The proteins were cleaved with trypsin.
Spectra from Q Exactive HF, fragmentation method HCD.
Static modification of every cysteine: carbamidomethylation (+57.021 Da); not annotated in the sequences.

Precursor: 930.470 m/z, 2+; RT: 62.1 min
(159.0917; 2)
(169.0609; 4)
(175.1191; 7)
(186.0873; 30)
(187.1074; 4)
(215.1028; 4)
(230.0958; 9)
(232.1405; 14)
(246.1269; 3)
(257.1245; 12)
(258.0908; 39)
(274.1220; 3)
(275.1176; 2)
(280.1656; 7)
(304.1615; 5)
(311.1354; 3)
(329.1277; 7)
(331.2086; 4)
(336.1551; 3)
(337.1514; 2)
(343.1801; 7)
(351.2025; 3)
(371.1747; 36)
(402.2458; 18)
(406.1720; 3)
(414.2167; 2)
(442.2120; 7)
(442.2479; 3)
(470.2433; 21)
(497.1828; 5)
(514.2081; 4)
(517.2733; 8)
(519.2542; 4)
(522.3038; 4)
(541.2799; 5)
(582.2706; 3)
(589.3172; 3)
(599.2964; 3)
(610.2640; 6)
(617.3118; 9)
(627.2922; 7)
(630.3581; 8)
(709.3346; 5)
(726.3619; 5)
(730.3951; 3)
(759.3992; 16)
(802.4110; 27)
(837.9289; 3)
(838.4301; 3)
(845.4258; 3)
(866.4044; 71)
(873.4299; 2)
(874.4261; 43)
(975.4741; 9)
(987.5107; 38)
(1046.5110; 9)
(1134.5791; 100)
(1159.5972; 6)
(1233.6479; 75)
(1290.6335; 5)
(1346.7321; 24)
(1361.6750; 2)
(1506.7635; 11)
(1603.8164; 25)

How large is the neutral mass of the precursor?
1858.925 Da, obtained as 2 × (m/z − 1.00728).

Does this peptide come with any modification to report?
No modification to report.

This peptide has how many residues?
17 residues.

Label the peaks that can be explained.
175.1191  y1
232.1405  y2
331.2086  y3
402.2458  y4
517.2733  y5
630.3581  y6
759.3992  y7
874.4261  y8
987.5107  y9
1134.5791  y10
1233.6479  y11
1346.7321  y12
1506.7635  y13
1603.8164  y14
802.4110  y14(2+)
837.9289  y15(2+)
186.0873  b2
257.1245  b3
514.2081  b5
627.2922  b6
726.3619  b7
873.4299  b8
169.0609  b2-17
337.1514  b4-17
497.1828  b5-17
610.2640  b6-17
709.3346  b7-17
599.2964  a6
230.0958  internal-PC-28
246.1269  internal-CI-28
258.0908  internal-PC
274.1220  internal-CI
329.1277  internal-APC
371.1747  internal-PCI
442.2120  internal-APCI
470.2433  internal-PCIV
617.3118  internal-PCIVF
730.3951  internal-PCIVFI
838.4301  y15(2+) 13C

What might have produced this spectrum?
{"ANAPCIVFIDEIDAVGR": 0.99}

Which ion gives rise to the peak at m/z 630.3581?
m/z 630.3581 is labelled y6, which refers to the last 6 residues (IDAVGR), charge 1+.

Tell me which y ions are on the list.
y1, y2, y3, y4, y5, y6, y7, y8, y9, y10, y11, y12, y13, y14 and y15.

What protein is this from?
ATP-dependent zinc metalloprotease FtsH 3 (ftsH3, P72991), residues 251 to 267.